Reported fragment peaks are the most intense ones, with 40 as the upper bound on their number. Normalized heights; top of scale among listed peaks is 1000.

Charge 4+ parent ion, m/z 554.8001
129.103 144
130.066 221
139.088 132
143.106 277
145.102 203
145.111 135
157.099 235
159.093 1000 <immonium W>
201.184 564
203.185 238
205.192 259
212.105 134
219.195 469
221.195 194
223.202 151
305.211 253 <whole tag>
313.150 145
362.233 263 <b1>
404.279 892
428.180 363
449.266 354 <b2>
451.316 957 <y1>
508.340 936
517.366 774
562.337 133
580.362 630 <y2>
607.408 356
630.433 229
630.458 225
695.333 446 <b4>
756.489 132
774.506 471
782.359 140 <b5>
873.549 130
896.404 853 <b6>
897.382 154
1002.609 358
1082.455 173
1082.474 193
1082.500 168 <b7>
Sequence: (itraq8)-GSMDSNWIVGATLEK(itraq8)
Confidence: 0.99
Alternatives: none
PTMs: an iTRAQ 8-plex tag on the N-terminus and an iTRAQ 8-plex tag on K15
Elemental formula: C83[13C]14H158N24[15N]2O30S
Theoretical neutral mass: 2215.1768 Da
Error: -2.5 ppm
Bonds covered: 8 of 14
From protein: Translocase of outer mitochondrial membrane 40 (TOMM40, A0ABI7Y5E2)
Species: Felis catus
Order taken from the database: M3-D4, I8-L13

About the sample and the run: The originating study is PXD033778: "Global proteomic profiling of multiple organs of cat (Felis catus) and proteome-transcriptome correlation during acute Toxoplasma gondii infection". The analysed material came from Felis catus. Sample details: time: 7 days post-infection. Proteins were digested with trypsin. For these measurements the instrument was TripleTOF 5600.